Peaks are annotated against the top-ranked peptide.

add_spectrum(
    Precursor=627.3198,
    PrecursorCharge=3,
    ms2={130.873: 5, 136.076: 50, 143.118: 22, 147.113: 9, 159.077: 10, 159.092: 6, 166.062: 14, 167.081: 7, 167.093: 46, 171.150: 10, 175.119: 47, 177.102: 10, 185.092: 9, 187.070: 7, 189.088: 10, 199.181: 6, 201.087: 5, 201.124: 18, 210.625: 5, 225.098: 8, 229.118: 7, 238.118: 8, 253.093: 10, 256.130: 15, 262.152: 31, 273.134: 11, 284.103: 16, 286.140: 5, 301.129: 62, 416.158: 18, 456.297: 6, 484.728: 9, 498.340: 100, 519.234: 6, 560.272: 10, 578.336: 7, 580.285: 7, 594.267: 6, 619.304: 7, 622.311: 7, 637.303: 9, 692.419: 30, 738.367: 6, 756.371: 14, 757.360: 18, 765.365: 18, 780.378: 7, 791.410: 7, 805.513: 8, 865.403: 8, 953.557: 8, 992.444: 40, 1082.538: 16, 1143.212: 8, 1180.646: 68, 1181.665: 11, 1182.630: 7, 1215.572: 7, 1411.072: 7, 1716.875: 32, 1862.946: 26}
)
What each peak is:
  136.08 imm Y
  175.12 y1
  201.12 internal DL-CO
  225.10 internal HD-CO
  229.12 internal DL
  253.09 internal HD
  273.13 a2
  286.14 internal DLG
  301.13 b2
  416.16 b3
  498.34 y4
  692.42 y5
  1180.65 y9
  1716.88 y14
Proposed sequence: YHDLGNPDYLH[Carbamidomethyl]PLLR (90%)
Chemical formula: C86H126N24O24; Monoisotopic mass: 1878.9377 Da; Error: -0.1 ppm; Matched intensity: 46%; Bond coverage: 7 of 14; Stretches of unproven order: L4-N6, P7-L10, P12-L14

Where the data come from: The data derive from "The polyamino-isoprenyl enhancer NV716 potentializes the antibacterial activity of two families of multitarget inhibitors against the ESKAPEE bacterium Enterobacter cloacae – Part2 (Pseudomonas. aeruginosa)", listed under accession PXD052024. The sample was prepared from Pseudomonas aeruginosa BWHPSA046. Recorded for this sample: strain: PAO1; material: total cell lysate; extract: streptavidin enrichment of desthiobiotin-clicked proteins. Enzymatic digestion was performed using trypsin. For these measurements the instrument was Q Exactive Plus. Fragments with a clear isotope pattern were recalculated as singly charged ions.